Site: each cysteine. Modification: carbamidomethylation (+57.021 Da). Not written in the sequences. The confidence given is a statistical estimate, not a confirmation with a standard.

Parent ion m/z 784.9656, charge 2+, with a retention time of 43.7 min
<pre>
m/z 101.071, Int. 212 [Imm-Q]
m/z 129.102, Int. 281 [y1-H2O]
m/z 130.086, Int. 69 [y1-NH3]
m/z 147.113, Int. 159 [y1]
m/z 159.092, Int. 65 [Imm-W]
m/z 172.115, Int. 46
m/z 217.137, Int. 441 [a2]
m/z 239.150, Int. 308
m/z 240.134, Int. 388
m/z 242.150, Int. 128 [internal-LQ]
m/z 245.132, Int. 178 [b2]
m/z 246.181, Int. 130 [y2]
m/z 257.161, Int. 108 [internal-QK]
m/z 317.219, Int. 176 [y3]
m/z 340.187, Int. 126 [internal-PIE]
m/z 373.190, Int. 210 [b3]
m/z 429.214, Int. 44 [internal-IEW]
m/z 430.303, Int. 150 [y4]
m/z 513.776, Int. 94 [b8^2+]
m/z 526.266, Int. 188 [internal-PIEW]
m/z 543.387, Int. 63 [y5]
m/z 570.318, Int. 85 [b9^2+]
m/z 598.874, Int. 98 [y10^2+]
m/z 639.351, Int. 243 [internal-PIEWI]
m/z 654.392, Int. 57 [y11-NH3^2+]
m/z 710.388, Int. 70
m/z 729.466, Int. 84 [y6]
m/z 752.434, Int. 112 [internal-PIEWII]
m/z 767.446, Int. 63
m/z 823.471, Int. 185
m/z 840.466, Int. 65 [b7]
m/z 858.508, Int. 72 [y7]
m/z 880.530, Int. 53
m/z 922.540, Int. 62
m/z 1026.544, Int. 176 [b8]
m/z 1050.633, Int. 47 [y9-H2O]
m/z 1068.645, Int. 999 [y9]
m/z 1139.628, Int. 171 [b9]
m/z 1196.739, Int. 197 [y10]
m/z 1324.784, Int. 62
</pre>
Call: MLQKPIEWIIAVK - confident
Chemical formula: C75H125N17O17S | Precursor error: +0.4 ppm | Intensity explained: 81% | Residues whose order the peaks leave open: M1-L2, P5-I6

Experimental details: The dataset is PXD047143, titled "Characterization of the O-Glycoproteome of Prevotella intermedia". Species: Prevotella intermedia ATCC 25611 = DSM 20706. Recorded for this sample: strain: ATCC 25611. The digest was prepared with trypsin. Instrument = Orbitrap Fusion Lumos.